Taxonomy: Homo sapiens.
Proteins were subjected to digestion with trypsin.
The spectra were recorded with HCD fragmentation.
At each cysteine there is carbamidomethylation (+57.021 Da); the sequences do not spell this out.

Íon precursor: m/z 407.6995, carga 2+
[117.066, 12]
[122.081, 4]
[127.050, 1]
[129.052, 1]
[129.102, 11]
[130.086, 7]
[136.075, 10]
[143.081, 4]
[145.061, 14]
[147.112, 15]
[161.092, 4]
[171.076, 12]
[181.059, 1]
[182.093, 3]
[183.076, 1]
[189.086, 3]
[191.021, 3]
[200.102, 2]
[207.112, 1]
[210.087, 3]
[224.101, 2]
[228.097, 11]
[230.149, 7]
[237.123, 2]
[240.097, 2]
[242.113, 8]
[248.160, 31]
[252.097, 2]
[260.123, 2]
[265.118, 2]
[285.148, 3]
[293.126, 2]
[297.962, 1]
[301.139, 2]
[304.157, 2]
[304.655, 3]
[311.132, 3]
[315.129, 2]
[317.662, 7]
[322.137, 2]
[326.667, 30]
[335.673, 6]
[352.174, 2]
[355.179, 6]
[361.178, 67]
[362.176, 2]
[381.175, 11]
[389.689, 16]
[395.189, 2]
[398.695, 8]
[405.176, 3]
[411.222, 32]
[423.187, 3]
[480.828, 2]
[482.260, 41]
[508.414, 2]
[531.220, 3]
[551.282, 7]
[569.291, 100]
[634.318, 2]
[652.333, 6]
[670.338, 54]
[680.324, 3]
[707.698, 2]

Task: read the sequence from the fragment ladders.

The precursor appears at m/z 407.6995 with charge 2+; its neutral mass is 813.384 Da.

Reading the y ions from the C-terminus, with water plus a proton (19.018) as the start:
y1 147.112: +128.094 = K
y2 248.160: +101.048 = T
y3 411.222: +163.062 = Y
y4 482.260: +71.038 = A
y5 569.291: +87.031 = S
y6 670.338: +101.047 = T
The whole peptide (MH+) lies 144.05 above the last y ion, matching a gap consistent with G + S

Sequence with mass gaps: [gap 144.05]TSAYTK.

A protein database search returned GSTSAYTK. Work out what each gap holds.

144.05 = GS (calculated 144.053)
Calculated mass 813.387 Da; observed 813.384 Da.

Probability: 99%
Fragment annotation: y5 at 569.291, y6 at 670.338, y4 at 482.260, y3 at 411.222, y2 at 248.160, y6-H2O^2+ at 326.667, y1 at 147.112, b2 at 145.061, a2 at 117.066, internal-ST-H2O at 171.076, y1-H2O at 129.102, b3-H2O at 228.097, imm(Y) at 136.075, internal-TSA-H2O at 242.113, precursor-H2O^2+ at 398.695, y5-H2O at 551.282, y1-NH3 at 130.086, y2-H2O at 230.149, y6^2+ at 335.673, y6-H2O at 652.333, internal-ST-CO at 161.092, internal-ST at 189.086, y5^2+ at 285.148, internal-TSAY at 423.187, internal-YT at 265.118, internal-SAY at 322.137, b4-H2O at 315.129, internal-TSA at 260.123, internal-YT-CO at 237.123, b2-H2O at 127.050